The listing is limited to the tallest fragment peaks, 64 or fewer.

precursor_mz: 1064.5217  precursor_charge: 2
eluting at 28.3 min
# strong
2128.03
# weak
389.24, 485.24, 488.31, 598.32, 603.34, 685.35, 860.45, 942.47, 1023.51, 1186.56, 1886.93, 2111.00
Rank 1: LENQISEQYYEQDVLEK 90%
Modifications: none
Chemical formula: C93H142N22O35
Precursor error: +13.2 ppm
Matched intensity: 90%
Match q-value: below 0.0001
Measured neutral mass: 2127.029 Da
Order not fixed by the main ion series: L1-Q4, E7-Q8, E11-Q12, L15-K17
Explained peaks:
p	2128.03
b5	598.32
y8	1023.51
y9	1186.56
b8	942.47
b6	685.35
b4	485.24
y3	389.24
y7	860.45
y5	603.34
y4	488.31

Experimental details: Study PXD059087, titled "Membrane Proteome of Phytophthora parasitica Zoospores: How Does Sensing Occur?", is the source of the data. The sample under study is from Phytophthora nicotianae. Conditions of this sample: material: zoospore flagella membrane fraction; time: zoospore stage; medium: V8 liquid medium, then 2% water agar for 7 days, zoospores released in water; extract: membrane-enriched (Mem-PER), SDS-PAGE gel band in-gel tryptic digest. Digestion protease: trypsin. The instrument used was timsTOF Pro.